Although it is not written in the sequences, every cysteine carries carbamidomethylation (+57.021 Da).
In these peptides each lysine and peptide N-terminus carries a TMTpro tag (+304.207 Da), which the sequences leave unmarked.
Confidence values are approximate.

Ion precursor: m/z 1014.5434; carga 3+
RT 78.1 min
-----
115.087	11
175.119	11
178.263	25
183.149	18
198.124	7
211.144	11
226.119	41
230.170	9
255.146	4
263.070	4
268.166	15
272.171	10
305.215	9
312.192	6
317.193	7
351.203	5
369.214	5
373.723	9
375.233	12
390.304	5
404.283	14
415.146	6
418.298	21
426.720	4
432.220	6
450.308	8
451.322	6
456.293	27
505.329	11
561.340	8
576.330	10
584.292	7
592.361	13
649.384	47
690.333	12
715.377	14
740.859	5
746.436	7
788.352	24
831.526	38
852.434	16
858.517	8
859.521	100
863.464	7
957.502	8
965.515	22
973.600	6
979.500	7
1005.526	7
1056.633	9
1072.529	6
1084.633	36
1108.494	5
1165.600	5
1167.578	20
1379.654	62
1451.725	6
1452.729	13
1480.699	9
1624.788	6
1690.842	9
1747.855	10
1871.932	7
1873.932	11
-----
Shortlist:
* LSSGPLPQPLGPLTPDSDIHSGDALPR: 99%
Theoretical neutral mass: 3040.6154 Da
Precursor mass error: -2.3 ppm
Backbone bonds with an ion: 18 of 26
Source protein: Myosin light chain kinase 3 (Mylk3, Q3UIZ8)
Residues: 304-330
Measured neutral mass: 3040.608 Da
Stretches of unproven order: P7-Q8, P9-L10, P12-L13, P15-D16, S17-D18, S21-D23, A24-L25
Fragment ions: y1 175.119, int(PL-CO) 183.149, int(PQ-CO) 198.124, int(PL) 211.144, int(PQ) 226.119, y2-NH3 255.146, int(GPL) 268.166, y2 272.171, intact tag 305.215, int(PLT) 312.192, int(GPLT) 369.214, a1 390.304, int(PDSD) 415.146, b1 418.298, y8²⁺ 426.720, y4 456.293, b2 505.329, y11²⁺ 584.292, b3 592.361, b4 649.384, y13²⁺ 690.333, y7 715.377, y14²⁺ 740.859, b5 746.436, a6 831.526, y8 852.434, b6 859.521, y9 965.515, y19²⁺ 979.500, a8 1056.633, b8 1084.633, y11 1167.578, y13 1379.654, y14 1480.699, y16 1690.842, y17 1747.855

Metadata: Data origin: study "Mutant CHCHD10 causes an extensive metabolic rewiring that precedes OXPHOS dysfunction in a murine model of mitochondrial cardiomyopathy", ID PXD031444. The sample was prepared from Mus musculus. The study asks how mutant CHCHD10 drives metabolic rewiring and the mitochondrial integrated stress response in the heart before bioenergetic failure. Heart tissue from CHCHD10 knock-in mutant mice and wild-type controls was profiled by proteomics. Experimental condition: material: heart. Digestion protease: trypsin. Fragment spectra were generated by HCD and measured on Orbitrap Fusion Lumos.